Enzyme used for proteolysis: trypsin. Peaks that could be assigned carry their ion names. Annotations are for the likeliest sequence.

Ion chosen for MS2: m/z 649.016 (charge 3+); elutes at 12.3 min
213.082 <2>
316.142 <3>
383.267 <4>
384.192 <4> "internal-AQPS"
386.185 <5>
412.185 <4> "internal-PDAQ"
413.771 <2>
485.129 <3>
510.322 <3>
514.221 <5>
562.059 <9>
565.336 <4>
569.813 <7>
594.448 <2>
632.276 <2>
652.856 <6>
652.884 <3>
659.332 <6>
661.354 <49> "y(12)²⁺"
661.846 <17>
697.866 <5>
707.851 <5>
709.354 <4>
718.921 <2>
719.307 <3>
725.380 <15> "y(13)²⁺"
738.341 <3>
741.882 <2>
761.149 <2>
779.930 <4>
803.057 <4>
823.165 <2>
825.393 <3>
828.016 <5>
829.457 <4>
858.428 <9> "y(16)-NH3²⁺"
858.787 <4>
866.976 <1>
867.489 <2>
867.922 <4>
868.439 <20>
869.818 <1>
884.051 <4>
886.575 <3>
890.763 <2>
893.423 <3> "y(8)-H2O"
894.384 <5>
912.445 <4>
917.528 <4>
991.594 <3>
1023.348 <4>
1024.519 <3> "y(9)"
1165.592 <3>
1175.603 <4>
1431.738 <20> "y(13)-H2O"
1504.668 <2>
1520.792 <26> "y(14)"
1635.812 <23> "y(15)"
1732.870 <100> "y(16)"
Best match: LVPDAQPSLLSSFSGDRR [90%]
Mods: none | Formula: C84H137N25O28 | Theoretical neutral mass: 1944.0065 Da | Bond coverage: 6 of 17 | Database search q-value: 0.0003 | Observed mass: 1944.026 Da | Residues whose order the peaks leave open: L1-V2, P7-L9, L10-R18